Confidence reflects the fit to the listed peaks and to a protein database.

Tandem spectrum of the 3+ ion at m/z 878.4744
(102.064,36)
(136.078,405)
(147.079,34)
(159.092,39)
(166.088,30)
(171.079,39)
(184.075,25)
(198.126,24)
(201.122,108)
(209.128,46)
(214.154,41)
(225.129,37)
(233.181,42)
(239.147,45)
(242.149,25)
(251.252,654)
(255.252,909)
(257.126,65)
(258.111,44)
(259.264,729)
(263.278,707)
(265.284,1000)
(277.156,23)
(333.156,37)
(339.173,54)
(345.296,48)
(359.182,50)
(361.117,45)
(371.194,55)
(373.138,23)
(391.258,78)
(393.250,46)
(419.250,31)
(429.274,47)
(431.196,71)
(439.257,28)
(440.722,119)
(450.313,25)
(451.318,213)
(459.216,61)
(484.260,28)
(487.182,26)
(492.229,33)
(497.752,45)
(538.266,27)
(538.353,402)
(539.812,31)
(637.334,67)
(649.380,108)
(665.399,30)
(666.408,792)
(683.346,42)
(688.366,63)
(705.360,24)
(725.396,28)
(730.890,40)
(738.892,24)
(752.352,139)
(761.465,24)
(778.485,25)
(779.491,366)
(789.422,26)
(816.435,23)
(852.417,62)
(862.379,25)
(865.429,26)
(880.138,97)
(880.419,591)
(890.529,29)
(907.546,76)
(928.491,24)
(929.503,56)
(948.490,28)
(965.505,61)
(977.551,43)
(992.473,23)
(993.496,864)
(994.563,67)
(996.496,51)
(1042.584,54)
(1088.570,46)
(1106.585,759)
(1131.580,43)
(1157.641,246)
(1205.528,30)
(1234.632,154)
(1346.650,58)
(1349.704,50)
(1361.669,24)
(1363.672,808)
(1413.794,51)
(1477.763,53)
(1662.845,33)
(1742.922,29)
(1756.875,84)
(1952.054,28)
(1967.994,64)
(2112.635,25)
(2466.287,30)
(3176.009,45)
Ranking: {"[+304.2071]-NM[+15.9949]ADQIIQEIYSQIQSK[+304.2071]": 0.99}
PTMs: a TMTpro tag on the N-terminus, oxidation on M2 and a TMTpro tag on K17; Calculated monoisotopic mass: 2632.4027 Da; Mass error: -0.5 ppm; Explained intensity: 50%; Backbone bonds with an ion: 14 of 16; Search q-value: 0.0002; From protein: Transketolase (Tkt, G3GUU5); Taxon: Cricetulus griseus; Residues the ladder does not order: M2-A3, Y11-S12
Explained peaks: imm. Y (136.078), internal QI-CO (214.154), internal QI (242.149), internal IY (277.156), internal IQE (371.194), a1+ (391.258), b1+ (419.250), y1+ (451.318), y2+ (538.353), b3+ (637.334), y3-NH3+ (649.380), y3+ (666.408), b4+ (752.352), y4+ (779.491), a5+ (852.417), b5+ (880.419), y5-NH3+ (890.529), y5+ (907.546), b6-CH4SO+ (929.503), a6+ (965.505), y6-NH3+ (977.551), b6+ (993.496), b7-CH4SO+ (1042.584), b7-H2O+ (1088.570), b7+ (1106.585), y7+ (1157.641), b8+ (1234.632), b9-NH3+ (1346.650), b9+ (1363.672), b14+ (1967.994)

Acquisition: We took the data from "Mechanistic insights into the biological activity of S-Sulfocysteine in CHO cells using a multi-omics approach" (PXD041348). The sample was obtained from Cricetulus griseus. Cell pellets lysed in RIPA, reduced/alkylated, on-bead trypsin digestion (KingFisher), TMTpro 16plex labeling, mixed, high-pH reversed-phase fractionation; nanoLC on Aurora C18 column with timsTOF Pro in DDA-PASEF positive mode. Experimental condition: run type: fraction series; strain: CHO-K1 GS; material: cells; extract: tryptic peptides, high pH reversed-phase fraction; fraction: fraction 3. For digestion, trypsin was used. Tandem mass spectra were obtained on timsTOF Pro.